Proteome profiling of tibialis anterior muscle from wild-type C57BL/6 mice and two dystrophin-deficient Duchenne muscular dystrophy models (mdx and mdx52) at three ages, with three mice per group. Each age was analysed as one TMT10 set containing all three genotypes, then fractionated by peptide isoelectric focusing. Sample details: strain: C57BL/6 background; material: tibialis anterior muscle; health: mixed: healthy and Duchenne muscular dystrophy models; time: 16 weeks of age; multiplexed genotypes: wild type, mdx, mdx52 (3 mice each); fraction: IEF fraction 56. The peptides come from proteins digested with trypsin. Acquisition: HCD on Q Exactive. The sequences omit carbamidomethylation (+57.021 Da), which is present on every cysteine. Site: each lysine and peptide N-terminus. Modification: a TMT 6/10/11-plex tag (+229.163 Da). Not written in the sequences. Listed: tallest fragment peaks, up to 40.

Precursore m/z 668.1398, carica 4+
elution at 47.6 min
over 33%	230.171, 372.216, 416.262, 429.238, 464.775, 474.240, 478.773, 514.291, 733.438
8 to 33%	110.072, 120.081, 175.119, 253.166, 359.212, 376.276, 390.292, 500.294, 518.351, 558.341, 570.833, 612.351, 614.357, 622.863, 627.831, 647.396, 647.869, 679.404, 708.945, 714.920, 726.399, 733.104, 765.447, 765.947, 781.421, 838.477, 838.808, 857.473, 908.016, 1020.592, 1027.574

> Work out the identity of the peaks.
175.119 y1 | 230.171 intact tag | 372.216 b4++ | 416.262 y4 | 429.238 b5++ | 464.775 y7-NH3++ | 478.773 b6++ | 514.291 b7++ | 558.341 y9++ | 570.833 b8++ | 612.351 b9-H2O++ | 622.863 y10++ | 647.869 b10-H2O++ | 679.404 y11++ | 714.920 y12++ | 726.399 b4-NH3 | 765.447 y13++ | 765.947 y13++ isotope | 857.473 b5 | 1027.574 b7

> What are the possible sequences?
REVENVAITALEGLKGDLAGR
How sure: 99%

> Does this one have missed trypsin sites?
2 (after R1 and K15).

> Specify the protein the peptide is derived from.
Creatine kinase S-type, mitochondrial (Ckmt2, Q6P8J7), residues 186 to 206.